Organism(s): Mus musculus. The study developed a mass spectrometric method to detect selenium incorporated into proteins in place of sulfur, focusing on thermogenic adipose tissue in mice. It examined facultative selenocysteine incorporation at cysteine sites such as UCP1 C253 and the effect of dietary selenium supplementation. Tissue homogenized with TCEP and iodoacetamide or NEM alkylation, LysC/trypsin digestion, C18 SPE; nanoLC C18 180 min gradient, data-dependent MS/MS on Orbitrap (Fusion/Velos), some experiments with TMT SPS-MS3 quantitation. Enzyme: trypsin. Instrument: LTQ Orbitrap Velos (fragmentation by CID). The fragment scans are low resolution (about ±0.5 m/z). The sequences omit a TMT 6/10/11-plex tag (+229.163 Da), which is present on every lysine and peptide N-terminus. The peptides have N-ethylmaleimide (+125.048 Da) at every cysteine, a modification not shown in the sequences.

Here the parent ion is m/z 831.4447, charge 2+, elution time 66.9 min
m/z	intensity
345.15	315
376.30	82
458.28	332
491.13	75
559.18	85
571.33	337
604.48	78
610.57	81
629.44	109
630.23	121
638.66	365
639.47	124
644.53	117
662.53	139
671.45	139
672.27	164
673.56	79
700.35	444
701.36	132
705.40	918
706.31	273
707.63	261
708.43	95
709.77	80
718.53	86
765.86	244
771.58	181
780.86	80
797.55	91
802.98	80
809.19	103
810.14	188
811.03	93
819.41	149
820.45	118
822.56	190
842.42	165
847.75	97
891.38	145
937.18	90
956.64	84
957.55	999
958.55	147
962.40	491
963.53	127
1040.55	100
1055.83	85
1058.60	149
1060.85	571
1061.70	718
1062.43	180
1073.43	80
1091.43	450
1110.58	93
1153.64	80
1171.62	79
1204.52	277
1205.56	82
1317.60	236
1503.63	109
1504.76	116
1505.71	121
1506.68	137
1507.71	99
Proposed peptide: DLIEAADTIGQMR (confidence 0.99)
Precursor mass error: +5.5 ppm | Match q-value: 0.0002 | Measured neutral mass: 1660.875 Da | Residues the ladder does not order: G10-R13
What each peak is: y4 = 491.13, y5 = 604.48, y6 = 705.40, y8 = 891.38, y9 = 962.40, y10 = 1091.43, y11 = 1204.52, y12 = 1317.60, b1 = 345.15, b2 = 458.28, b3 = 571.33, b4 = 700.35, b6 = 842.42, b7 = 957.55, b8 = 1058.60, b9 = 1171.62, y10-H2O = 1073.43, b8-H2O = 1040.55, b9-H2O = 1153.64, a4 = 672.27, p-H2O(2+) = 822.56, b4 13C = 701.36, y6 13C = 706.31, b7 13C = 958.55, y9 13C = 963.53, y11 13C = 1205.56